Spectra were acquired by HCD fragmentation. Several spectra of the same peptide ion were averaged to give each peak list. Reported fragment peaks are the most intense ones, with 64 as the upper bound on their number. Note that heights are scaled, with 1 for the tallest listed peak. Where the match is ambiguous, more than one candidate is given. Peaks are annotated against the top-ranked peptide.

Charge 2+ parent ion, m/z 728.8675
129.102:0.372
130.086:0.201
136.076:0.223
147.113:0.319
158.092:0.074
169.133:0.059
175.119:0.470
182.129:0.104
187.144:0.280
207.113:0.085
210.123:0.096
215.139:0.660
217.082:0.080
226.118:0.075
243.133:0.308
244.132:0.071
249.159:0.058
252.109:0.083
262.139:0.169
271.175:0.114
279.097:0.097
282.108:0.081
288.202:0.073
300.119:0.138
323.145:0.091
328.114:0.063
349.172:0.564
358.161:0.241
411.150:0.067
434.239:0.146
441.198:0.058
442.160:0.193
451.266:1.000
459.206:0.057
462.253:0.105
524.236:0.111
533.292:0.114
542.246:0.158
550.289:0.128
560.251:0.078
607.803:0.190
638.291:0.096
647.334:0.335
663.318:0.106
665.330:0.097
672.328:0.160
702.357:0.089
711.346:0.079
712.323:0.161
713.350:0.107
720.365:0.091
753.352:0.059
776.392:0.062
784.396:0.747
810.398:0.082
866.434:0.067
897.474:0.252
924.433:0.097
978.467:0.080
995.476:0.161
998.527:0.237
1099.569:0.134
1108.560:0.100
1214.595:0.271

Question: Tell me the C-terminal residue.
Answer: Lysine, symbol K.

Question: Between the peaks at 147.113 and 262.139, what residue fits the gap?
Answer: The spacing of 115.026 matches aspartate (D), whose residue mass is 115.027.

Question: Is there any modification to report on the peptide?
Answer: No modifications to list.

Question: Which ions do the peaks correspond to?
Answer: y1 +K (147.113); y2 +D (262.139); y3 +S (349.172); y4 +I (462.253); y5 +A (533.292); y6 +N (647.334); y7 +H (784.396); y8 +I (897.474); y9 +T (998.527); y10 +T (1099.569); y10 2+ (550.289); y11 +D (1214.595); y11 2+ (607.803); y12 2+ +E (672.328); b2 +LE (243.133); b3 +D (358.161); b4 +T (459.206); b5 +T (560.251); b7 +IH (810.398); b8 +N (924.433); b9 +A (995.476); b10 +I (1108.560); y1-H2O (129.102); y1-NH3 (130.086); y2-H2O (244.132); y12-H2O 2+ (663.318); b4-H2O (441.198); b5-H2O (542.246); a2 (215.139); int DT (217.082); int HN (252.109); int HNA (323.145)

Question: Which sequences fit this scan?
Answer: LEDTTIHNAISDK
Assignment confidence: 0.99
Other possibilities: none found

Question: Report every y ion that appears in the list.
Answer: y1, y2, y3, y4, y5, y6, y7, y8, y9, y10, y11 and y12.